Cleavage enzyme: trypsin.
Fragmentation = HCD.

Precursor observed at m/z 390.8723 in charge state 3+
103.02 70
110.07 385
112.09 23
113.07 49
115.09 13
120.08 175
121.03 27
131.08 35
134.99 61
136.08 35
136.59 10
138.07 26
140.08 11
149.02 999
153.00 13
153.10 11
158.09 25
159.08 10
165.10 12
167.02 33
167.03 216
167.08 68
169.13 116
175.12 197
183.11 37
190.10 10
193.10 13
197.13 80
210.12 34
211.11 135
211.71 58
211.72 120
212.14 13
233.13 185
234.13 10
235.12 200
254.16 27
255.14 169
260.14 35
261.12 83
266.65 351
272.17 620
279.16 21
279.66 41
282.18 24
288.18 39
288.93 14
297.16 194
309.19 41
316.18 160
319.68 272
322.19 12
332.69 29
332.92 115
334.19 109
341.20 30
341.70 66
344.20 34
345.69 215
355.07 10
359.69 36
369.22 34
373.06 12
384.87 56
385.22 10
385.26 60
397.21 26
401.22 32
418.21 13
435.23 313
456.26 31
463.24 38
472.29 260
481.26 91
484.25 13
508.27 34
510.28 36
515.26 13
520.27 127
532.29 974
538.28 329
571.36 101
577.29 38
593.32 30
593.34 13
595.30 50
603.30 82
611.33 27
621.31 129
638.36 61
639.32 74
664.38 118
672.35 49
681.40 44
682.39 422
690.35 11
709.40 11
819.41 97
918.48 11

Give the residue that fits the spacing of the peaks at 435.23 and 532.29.
The spacing comes out at 97.06. That corresponds to proline (P), residue mass 97.05.

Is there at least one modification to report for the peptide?
No reportable modification.

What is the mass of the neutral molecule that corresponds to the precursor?
The expression (m/z − 1.00728) × 3 evaluates to 1169.595 Da.

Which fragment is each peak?
immonium H (110.07), immonium R-NH3 (112.09), immonium F (120.08), int GT-CO (131.08), immonium Y (136.08), y2^2 (136.59), y1-NH3 (158.09), int GT (159.08), int PV-CO (169.13), y1 (175.12), int PV (197.13), int PY-CO (233.13), b2 (235.12), y2-H2O (254.16), y2-NH3 (255.14), int PY (261.12), y4^2 (266.65), y2 (272.17), b3-H2O (316.18), b3 (334.19), int PVF (344.20), b7-H2O^2 (359.69), precursor-H2O^3 (384.87), int PVFG (401.22), y3-NH3 (418.21), y3 (435.23), b4-H2O (463.24), b4 (481.26), y9-H2O^2 (508.27), a5 (510.28), y4-NH3 (515.26), b5-H2O (520.27), y4 (532.29), b5 (538.28), a6 (611.33), b6-H2O (621.31), b6 (639.32), y6-H2O (672.35), y6 (690.35), y7-H2O (819.41), y8-H2O (918.48)

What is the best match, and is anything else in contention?
HPVFGTPYPR [0.99]